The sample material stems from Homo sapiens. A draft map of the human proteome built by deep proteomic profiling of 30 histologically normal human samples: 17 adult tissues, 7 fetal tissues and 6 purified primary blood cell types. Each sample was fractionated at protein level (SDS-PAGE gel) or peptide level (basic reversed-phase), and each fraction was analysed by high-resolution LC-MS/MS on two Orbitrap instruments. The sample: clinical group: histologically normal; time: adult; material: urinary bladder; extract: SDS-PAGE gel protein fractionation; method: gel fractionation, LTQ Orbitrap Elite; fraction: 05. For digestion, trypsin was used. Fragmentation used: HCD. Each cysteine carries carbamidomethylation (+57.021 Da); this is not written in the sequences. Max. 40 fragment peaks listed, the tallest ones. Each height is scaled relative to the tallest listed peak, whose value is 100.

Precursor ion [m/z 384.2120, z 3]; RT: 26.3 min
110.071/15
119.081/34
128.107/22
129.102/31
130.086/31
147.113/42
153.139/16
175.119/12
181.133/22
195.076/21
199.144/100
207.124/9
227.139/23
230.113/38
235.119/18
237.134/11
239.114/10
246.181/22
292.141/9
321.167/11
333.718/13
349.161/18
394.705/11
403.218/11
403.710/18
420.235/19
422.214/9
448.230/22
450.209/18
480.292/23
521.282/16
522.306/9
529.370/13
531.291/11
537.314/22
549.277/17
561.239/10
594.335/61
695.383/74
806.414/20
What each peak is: 147.113 y1; 246.181 y2; 480.292 y4; 537.314 y5; 594.335 y6; 695.383 y7; 227.139 b2; 129.102 y1-H2O; 130.086 y1-NH3; 806.414 y8-NH3; 403.218 y8-H2O^2; 403.710 y8-NH3^2; 199.144 a2; 207.124 int(PH-CO); 230.113 int(TQ); 235.119 int(PH); 237.134 int(HV); 292.141 int(GPH); 349.161 int(GGPH); 110.071 immonium H
Sequence: [+42.0106]-ALTQTGGPHVK (99%)
Mods: acetylation on the N-terminus | Chemical formula: C50H83N15O16 | Calculated mass: 1149.6142 Da | Mass error: -0.0 ppm | Share of listed intensity explained: 66% | Cleavages seen: 7 of 10 | Protein match: Filamin-A (FLNA, P21333) | Residues: 1284-1294 | Protein's organism: Homo sapiens | Observed mass: 1149.614 Da